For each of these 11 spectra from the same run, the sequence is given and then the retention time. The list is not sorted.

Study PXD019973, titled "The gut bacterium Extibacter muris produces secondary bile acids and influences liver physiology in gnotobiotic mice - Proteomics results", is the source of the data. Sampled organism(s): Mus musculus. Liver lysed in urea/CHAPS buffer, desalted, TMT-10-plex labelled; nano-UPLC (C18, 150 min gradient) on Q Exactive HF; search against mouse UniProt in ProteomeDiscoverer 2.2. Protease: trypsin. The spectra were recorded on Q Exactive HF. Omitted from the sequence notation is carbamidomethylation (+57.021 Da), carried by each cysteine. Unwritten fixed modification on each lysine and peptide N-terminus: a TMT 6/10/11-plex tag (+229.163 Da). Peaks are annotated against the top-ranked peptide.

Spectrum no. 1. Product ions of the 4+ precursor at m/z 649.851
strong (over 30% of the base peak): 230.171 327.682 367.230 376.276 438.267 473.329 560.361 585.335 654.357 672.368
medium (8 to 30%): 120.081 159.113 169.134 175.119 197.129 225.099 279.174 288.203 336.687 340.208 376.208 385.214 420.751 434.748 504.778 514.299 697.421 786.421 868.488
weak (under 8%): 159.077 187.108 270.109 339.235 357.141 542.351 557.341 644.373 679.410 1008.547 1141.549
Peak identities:
y1 +K 376.276
y2 +P 473.329
y3 +S 560.361
y4 +H 697.421
b1 +H 367.230
b2 +A 438.267
b3 +F 585.335
b4 +S 672.368
b4^2 336.687
b5^2 +P 385.214
b6 +V 868.488
b6^2 434.748
y3-H2O 542.351
y4-H2O 679.410
y4-H2O^2 340.208
b4-H2O 654.357
b4-H2O^2 327.682
b5-H2O^2 376.208
b8-H2O 1008.547
b8-H2O^2 504.778
a1 339.235
a3 557.341
a4 644.373
int(AS) 159.077
int(SV-CO) 159.113
int(PV-CO) 169.134
int(SV) 187.108
int(PV) 197.129
int(HS) 225.099
imm. F 120.081
whole tag 230.171
Interpretation: HAFSPVASVESASGETLHSPK
Chance of being right: 0.99
RT: 61.5 min

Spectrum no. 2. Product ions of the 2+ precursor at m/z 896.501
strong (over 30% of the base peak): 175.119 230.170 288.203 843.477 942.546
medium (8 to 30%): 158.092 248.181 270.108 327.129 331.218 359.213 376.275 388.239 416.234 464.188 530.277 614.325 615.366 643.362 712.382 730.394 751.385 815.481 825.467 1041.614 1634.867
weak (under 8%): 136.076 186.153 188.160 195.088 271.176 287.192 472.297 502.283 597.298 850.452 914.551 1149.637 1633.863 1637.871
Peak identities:
y1 +R 175.119
y2 +I 288.203
y6 614.325
y7 +H 751.385
y8 +V 850.452
y11 +SLV 1149.637
b1 +G 287.192
b2 +E 416.234
b3 +N 530.277
b4 +L 643.362
b5 +S 730.394
b6 +L 843.477
b7 +V 942.546
b8 +V 1041.614
y1-NH3 158.092
y2-NH3 271.176
y6-NH3 597.298
b5-H2O 712.382
b6-H2O 825.467
a2 388.239
a3 502.283
a4 615.366
a6 815.481
a7 914.551
int(HG) 195.088
int(PGD) 270.108
int(GPGD) 327.129
whole tag 230.170
Interpretation: GENLSLVVHGPGDIR
Chance of being right: 0.99
RT: 64.3 min

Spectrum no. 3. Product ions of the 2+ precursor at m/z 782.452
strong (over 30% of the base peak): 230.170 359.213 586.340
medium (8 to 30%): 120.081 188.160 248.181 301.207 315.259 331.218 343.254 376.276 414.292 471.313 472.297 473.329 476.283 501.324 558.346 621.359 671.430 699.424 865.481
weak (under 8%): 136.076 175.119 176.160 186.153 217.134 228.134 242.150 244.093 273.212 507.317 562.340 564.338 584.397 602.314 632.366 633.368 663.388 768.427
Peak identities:
y1 +K 376.276
y2 +M 507.317
y3 +G 564.338
y4 +G 621.359
y5 +F 768.427
y6 +P 865.481
b1 +E 359.213
b2 +L 472.297
b3 +N 586.340
b4 +L 699.424
a1 331.218
a3 558.346
a4 671.430
int(LN) 228.134
imm. F 120.081
whole tag 230.170
Interpretation: ELNLPFGGMK
Chance of being right: 0.99
RT: 87.2 min

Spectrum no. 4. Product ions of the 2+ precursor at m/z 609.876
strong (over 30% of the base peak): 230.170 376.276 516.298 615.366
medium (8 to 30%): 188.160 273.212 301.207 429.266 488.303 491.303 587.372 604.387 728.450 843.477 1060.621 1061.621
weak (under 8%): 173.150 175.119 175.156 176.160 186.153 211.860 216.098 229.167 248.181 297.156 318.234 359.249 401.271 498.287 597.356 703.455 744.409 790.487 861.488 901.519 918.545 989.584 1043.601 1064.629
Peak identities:
y1 +K 376.276
y2 +D 491.303
y3 +I 604.387
y4 +V 703.455
y5 +S 790.487
y6 +Q 918.545
b1 +A 301.207
b2 +Q 429.266
b3 +S 516.298
b4 +V 615.366
b5 +I 728.450
b6 +D 843.477
y1-NH3 359.249
y6-NH3 901.519
b3-H2O 498.287
b4-H2O 597.356
a1 273.212
a2 401.271
a3 488.303
a4 587.372
int(QS) 216.098
whole tag 230.170
Interpretation: AQSVIDK
Chance of being right: 0.99
RT: 48.1 min

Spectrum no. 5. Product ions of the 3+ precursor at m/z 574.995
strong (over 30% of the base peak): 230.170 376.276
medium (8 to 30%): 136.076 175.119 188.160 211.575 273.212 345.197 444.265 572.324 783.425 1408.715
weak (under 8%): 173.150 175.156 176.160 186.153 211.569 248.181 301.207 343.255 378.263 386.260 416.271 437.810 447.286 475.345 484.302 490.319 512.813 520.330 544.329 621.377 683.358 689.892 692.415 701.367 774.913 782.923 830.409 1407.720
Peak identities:
y1 +K 376.276
y3^2 +CK 447.286
y7^2 689.892
b1 +D 345.197
b2 +V 444.265
b3 +Q 572.324
b4 +E 701.367
b5 +E 830.409
b4-H2O 683.358
a2 416.271
a3 544.329
whole tag 230.170
Interpretation: DVQEECKK
Chance of being right: 0.99
RT: 35.6 min

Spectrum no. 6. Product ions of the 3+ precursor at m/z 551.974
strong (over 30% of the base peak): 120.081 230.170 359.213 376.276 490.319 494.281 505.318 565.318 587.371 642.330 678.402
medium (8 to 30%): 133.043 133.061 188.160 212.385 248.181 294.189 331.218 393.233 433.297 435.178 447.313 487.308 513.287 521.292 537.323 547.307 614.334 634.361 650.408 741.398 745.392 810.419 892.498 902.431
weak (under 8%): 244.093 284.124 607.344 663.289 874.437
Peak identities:
y1 +K 376.276
y2 +E 505.318
y3 +E 634.361
b1 +Y 393.233
b2 +T 494.281
b3 +A 565.318
b4 +L 678.402
b6 +VD 892.498
y2-H2O 487.308
y4-NH3 745.392
b3-H2O 547.307
a3 537.323
a4 650.408
whole tag 230.170
Interpretation: YTALVDQEEK
Chance of being right: 0.99
RT: 63.0 min

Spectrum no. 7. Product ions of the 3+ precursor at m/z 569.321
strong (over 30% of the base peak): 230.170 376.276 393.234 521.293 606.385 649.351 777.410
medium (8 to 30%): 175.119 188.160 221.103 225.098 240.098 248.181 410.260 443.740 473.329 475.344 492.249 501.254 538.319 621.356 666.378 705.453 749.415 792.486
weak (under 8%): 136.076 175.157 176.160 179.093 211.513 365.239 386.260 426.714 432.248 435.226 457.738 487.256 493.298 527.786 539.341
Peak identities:
y1 +K 376.276
y2 +V 475.344
y3 +M 606.385
y4 +V 705.453
y5 +S 792.486
b1 +Y 393.234
b2 +Q 521.293
b3 +Q 649.351
b4 +Q 777.410
b5^2 +H 457.738
b6^2 +S 501.254
b6-H2O^2 492.249
a1 365.239
a2 493.298
a3 621.356
a4 749.415
int(HS) 225.098
imm. Y 136.076
whole tag 230.170
Interpretation: YQQQHSVMVK
Chance of being right: 0.99
RT: 41.3 min

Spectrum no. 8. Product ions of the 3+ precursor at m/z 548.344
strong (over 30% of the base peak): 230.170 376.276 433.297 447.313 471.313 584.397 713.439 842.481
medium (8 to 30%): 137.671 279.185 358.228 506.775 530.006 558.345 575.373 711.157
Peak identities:
y1 +K 376.276
y2 +A 447.313
y3 +Q 575.373
b2 +GA 358.228
b3 +L 471.313
b4 +I 584.397
b5 +E 713.439
b6 +E 842.481
y3-NH3 558.345
whole tag 230.170
Interpretation: GALIEELLQAK
Chance of being right: 0.99
RT: 103.6 min

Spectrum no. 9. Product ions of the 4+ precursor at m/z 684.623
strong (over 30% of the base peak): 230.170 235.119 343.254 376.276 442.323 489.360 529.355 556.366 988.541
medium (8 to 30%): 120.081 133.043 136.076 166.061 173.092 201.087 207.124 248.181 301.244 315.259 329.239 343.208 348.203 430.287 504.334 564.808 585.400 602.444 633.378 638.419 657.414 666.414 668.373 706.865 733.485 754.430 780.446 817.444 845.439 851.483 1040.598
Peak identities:
y1 +K 376.276
y2 +Q 504.334
y3 +E 633.378
y4 +F 780.446
y5 +A 851.483
y6 +H 988.541
y9^2 +PHI 668.373
b1 +L 343.254
b2 +V 442.323
b3 +N 556.366
b5 +EC 845.439
a1 315.259
a5 817.444
int(AE-CO) 173.092
int(AE) 201.087
int(PH-CO) 207.124
int(PH) 235.119
int(LPH) 348.203
imm. F 120.081
imm. C(cam) 133.043
whole tag 230.170
Interpretation: LVNECLAEELPHIHAFEQK
Chance of being right: 0.99
RT: 84.7 min

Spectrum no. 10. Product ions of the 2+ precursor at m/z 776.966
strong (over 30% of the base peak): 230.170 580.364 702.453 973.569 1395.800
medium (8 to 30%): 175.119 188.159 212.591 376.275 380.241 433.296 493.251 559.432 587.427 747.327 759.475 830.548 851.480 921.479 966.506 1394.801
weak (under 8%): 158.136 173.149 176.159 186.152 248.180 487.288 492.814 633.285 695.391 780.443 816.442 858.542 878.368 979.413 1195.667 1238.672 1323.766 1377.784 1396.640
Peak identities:
y1 +K 376.275
y2 +G 433.296
y3 +F 580.364
y4 +D 695.391
y6 +GV 851.480
y7 +D 966.506
b1 +K 587.427
b2 +D 702.453
b3 +G 759.475
b4 +V 858.542
b5 +D 973.569
b5^2 487.288
a1 559.432
a4 830.548
whole tag 230.170
Interpretation: KDGVDFGK
Chance of being right: 0.99
Looks chimeric with: GCADNMTLTVSR/2 at m/z 777.38, with y1 175.119, b4 633.285, b5 747.327, b6 878.368, y8 921.479, b7 979.413
RT: 52.8 min

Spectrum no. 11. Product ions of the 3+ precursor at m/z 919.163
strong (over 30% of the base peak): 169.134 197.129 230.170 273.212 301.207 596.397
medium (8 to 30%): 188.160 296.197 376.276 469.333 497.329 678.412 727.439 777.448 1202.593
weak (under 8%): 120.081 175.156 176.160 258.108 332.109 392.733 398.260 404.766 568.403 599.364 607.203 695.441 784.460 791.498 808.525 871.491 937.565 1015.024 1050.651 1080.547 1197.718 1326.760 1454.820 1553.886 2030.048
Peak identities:
y1 +K 376.276
y3 +YR 695.441
y4 +I 808.525
y4^2 404.766
y5 +E 937.565
y6 +L 1050.651
y7 +F 1197.718
y7^2 599.364
y8 +E 1326.760
y9 +Q 1454.820
y10 +V 1553.886
y10^2 777.448
y15^2 1015.024
y16^2 +M 1080.547
b1 +A 301.207
b2 +P 398.260
b3 +V 497.329
b4 +V 596.397
b5 +M 727.439
b6 +G 784.460
b7 +S 871.491
b10 +SED 1202.593
y3-NH3 678.412
y4-NH3 791.498
a1 273.212
a3 469.333
a4 568.403
int(PV-CO) 169.134
int(PV) 197.129
int(QE) 258.108
int(PVV) 296.197
int(SED) 332.109
imm. F 120.081
whole tag 230.170
Interpretation: APVVMGSSEDVQEFLEIYRK
Chance of being right: 0.99
RT: 98.5 min